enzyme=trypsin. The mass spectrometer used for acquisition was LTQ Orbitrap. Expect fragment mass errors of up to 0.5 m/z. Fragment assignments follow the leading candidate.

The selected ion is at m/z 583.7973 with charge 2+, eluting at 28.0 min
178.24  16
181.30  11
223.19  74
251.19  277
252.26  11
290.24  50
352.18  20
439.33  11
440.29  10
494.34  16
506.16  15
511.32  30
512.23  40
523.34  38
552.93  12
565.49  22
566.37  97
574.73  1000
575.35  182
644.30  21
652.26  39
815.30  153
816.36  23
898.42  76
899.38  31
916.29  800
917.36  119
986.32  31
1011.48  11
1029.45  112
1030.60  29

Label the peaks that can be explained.
523.34 = y4 | 652.26 = y5 | 815.30 = y6 | 916.29 = y7 | 1029.45 = y8 | 251.19 = b2 | 644.30 = b5 | 986.32 = b8 | 898.42 = y7-H2O | 1011.48 = y8-H2O | 223.19 = a2 | 574.73 = precursor-H2O^2+ | 816.36 = y6 iso1 | 917.36 = y7 iso1 | 1030.60 = y8 iso1

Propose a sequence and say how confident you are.
HLTYENVER[Label:13C(6)] - near certain

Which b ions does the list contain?
b2, b5 and b8.

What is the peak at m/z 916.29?
Peak at m/z 916.29, assigned y7: the last 7 residues (TYENVER), charge 1+.

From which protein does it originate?
Ras-related protein Rab-11B (Rab11b, P46638), residues 96 to 104; it is shared, with other genes numbering 1.